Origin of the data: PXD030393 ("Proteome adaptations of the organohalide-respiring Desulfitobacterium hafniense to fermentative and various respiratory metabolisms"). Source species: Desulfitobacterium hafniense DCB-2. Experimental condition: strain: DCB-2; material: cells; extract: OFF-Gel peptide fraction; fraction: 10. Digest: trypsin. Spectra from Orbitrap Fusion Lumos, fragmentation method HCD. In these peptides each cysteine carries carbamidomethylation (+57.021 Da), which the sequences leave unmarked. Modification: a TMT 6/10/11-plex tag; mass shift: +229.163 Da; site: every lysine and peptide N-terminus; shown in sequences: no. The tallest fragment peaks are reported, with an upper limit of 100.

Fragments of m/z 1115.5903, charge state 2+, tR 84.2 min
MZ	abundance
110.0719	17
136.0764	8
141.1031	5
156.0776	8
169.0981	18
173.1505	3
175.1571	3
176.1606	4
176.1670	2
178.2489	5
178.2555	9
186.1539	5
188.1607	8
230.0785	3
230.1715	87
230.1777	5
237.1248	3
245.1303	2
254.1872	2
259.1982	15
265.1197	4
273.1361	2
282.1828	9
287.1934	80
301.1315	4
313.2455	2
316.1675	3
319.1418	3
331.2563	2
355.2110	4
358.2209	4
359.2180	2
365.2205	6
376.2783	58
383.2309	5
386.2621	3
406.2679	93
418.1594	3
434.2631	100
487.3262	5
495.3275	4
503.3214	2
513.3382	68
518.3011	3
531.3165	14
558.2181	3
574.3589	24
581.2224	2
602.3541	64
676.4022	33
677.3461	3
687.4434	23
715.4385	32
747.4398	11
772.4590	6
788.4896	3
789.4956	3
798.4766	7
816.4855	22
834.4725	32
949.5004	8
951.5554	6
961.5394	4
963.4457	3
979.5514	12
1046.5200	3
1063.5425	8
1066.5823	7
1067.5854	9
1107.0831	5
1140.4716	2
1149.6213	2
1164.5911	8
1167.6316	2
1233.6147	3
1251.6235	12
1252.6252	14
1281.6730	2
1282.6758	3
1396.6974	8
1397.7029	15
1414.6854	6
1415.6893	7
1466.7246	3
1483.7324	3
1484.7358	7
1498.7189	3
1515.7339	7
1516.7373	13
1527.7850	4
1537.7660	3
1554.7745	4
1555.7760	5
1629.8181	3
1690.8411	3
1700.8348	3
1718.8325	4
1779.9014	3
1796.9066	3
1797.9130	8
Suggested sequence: GFPAITYSTNDSAYHK
Probability: 0.99
Mods: only the fixed ones; Elemental formula: C96[13C]8H154N22[15N]2O30; Calculated mass: 2229.1472 Da; Mass error: +8.5 ppm; Backbone bonds with an ion: 15 of 15; Neutral mass: 2229.166 Da; Order taken from the database: none
Peaks accounted for: 434.2631 is b2; 406.2679 is a2; 230.1715 is whole tag; 287.1934 is b1; 513.3382 is y2; 602.3541 is b4; 376.2783 is y1; 676.4022 is y3; 715.4385 is b5; 834.4725 is y5; 574.3589 is a4; 687.4434 is a5; 816.4855 is b6; 169.0981 is int. PA; 110.0719 is H immonium; 259.1982 is a1; 531.3165 is b3; 1252.6252 is y9 isotope; 979.5514 is b7; 1251.6235 is y9; 747.4398 is y4; 282.1828 is int. PAI; 1067.5854 is b8 isotope; 949.5004 is y6; 1164.5911 is y8; 136.0764 is Y immonium; 1396.6974 is b11; 1063.5425 is y7; 798.4766 is b6-H2O; 1415.6893 is y10 isotope; 1515.7339 is y11; 1066.5823 is b8; 1414.6854 is y10; 951.5554 is a7; 1555.7760 is b13 isotope; 141.1031 is int. PA-CO; 383.2309 is int. PAIT; 1107.0831 is precursor-NH3 2+; 301.1315 is int. YH; 265.1197 is int. TY; 961.5394 is b7-H2O; 1554.7745 is b13; 495.3275 is y2-H2O; 418.1594 is int. STND; 1483.7324 is b12; 316.1675 is int. FPA; 237.1248 is int. TY-CO; 788.4896 is a6; 1233.6147 is y9-H2O; 1498.7189 is y11-NH3; 1282.6758 is b10 isotope; 230.0785 is int. ND; 1046.5200 is y7-NH3; 1779.9014 is y14-NH3; 1796.9066 is y14; 503.3214 is a3; 273.1361 is int. YH-CO; 1281.6730 is b10; 1167.6316 is b9; 245.1303 is int. FP; 1149.6213 is b9-H2O